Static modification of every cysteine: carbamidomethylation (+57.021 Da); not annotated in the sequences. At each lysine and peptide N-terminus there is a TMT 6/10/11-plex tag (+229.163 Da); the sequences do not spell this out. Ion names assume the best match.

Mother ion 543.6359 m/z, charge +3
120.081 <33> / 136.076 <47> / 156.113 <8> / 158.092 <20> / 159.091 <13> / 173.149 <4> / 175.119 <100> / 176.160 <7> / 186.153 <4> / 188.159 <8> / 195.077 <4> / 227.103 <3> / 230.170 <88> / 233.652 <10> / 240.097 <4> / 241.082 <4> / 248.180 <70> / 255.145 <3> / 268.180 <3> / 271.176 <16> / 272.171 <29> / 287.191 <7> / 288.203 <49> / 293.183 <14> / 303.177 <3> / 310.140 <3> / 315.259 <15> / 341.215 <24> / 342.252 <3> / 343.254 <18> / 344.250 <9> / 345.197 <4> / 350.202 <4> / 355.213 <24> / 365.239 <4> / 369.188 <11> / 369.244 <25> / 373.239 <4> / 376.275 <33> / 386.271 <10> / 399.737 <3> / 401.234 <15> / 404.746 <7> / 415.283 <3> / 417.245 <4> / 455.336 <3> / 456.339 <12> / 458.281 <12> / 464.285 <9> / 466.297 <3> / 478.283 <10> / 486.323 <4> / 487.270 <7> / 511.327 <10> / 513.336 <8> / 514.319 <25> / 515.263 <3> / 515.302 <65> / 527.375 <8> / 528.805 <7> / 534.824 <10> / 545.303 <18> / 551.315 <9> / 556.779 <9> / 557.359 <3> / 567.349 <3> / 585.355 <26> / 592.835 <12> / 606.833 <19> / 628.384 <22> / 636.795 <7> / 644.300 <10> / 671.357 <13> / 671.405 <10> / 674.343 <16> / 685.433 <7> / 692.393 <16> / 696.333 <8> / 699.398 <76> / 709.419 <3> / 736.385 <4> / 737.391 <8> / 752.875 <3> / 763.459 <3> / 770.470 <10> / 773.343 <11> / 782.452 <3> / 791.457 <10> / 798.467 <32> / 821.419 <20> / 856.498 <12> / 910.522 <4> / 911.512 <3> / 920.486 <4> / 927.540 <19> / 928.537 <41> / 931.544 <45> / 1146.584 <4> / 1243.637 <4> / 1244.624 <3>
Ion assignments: y1+ (175.119), y2+ (288.203), y3+ (417.245), y4+ (545.303), y5+ (674.343), y6+ (821.419), y7+ (920.486), y9+ (1146.584), y10+ (1243.637), b1+ (386.271), b4+ (709.419), b4++ (355.213), b5++ (404.746), b6++ (478.283), b8++ (606.833), b9++ (671.357), y1-NH3+ (158.092), y2-NH3+ (271.176), b2-NH3+ (466.297), b2-NH3++ (233.652), b4-NH3+ (692.393), b5-NH3+ (791.457), a2+ (455.336), imm. F (120.081), cleaved tag (230.170)
Candidate: RPPEVFEQEIR
Reliability: near certain
Other possibilities: none
Calculated mass: 1627.8885 Da
Precursor error: -1.6 ppm
Matched intensity: 34%
Cleavages seen: 9 of 10
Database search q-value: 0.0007
Source protein: (E3-independent) E2 ubiquitin-conjugating enzyme (UBE2O, Q9C0C9)
Location: 1118-1128
Precursor neutral mass: 1627.886 Da
Looks chimeric with: GNLANVIR, charge 2, m/z 543.33; its peaks: b2+ (401.234), b3+ (514.319), b4+ (585.355), y6+ (685.433), b5+ (699.398), b6+ (798.467)

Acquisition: This one is from Homo sapiens. Conditions of this sample: material: lung tissue; clinical group: never-smoker lung adenocarcinoma without EGFR or ALK alteration; extract: tryptic peptides, high-pH reversed-phase fraction, global proteome; fraction: 2. Digested with trypsin. Instrument: Q Exactive; fragmentation: HCD.